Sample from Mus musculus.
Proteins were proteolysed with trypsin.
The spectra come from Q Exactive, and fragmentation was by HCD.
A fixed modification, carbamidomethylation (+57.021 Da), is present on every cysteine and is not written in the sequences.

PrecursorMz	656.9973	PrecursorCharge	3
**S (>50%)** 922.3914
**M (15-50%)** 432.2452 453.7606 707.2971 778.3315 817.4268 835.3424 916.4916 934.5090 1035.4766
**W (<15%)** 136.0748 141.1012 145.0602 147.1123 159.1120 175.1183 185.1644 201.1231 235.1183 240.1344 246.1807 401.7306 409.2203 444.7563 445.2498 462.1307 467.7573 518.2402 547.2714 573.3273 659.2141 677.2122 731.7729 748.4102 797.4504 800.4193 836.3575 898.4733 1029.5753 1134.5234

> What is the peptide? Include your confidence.
HPK[GG]SLASVLSGACDGEVK
Confidence: 99%

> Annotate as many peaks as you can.
145.0602 internal SG, 147.1123 y1, 201.1231 internal SL, 235.1183 b2, 246.1807 y2, 409.2203 b7-H2O^2, 432.2452 y4, 462.1307 internal CDGE, 467.7573 b8^2, 518.2402 y10^2, 547.2714 y5, 707.2971 y6, 748.4102 b6, 778.3315 y7, 817.4268 b7-H2O, 916.4916 b8-H2O, 922.3914 y9, 934.5090 b8, 1029.5753 b9-H2O, 1035.4766 y10

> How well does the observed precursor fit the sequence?
Calculation gives m/z 656.9984, hence an error of -1.7 ppm.